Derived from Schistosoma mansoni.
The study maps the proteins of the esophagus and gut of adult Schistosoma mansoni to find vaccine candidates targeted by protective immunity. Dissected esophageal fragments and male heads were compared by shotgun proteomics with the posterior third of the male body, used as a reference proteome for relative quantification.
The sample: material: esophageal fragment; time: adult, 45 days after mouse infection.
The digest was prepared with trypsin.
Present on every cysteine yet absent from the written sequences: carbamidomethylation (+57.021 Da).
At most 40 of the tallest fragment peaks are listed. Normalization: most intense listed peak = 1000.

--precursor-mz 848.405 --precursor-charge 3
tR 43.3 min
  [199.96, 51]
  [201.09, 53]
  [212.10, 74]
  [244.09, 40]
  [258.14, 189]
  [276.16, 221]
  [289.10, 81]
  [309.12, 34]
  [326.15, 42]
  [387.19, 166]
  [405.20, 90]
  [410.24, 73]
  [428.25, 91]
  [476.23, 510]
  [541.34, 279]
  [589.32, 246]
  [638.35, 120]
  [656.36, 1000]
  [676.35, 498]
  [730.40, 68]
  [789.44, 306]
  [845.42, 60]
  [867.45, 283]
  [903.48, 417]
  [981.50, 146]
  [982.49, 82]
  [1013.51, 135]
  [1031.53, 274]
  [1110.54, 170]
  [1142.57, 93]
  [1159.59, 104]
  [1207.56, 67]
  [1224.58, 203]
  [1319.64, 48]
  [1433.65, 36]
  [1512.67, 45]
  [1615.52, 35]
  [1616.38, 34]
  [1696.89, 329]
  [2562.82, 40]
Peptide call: KGLELDPNNENCQQNLSIAEEK (99%)
Calculated monoisotopic mass: 2542.1969 Da; Cleavages seen: 16 of 21; Measured neutral mass: 2542.193 Da; Stretches of unproven order: K1-E4, P7-N8, E21-K22
Fragment ions: 201.09 int. AE, 212.10 int. PN, 244.09 int. NE, 258.14 y(2)-H2O, 276.16 y(2), 289.10 int. CQ, 326.15 int. PNN, 387.19 y(3)-H2O, 405.20 y(3), 410.24 b(4)-H2O, 428.25 b(4), 476.23 y(4), 541.34 b(5), 589.32 y(5), 638.35 b(6)-H2O, 656.36 b(6), 676.35 y(6), 789.44 y(7), 867.45 b(8), 903.48 y(8), 981.50 b(9), 1031.53 y(9), 1110.54 b(10), 1142.57 y(10)-NH3, 1159.59 y(10), 1207.56 b(11)-NH3, 1224.58 b(11), 1319.64 y(11), 1512.67 b(13)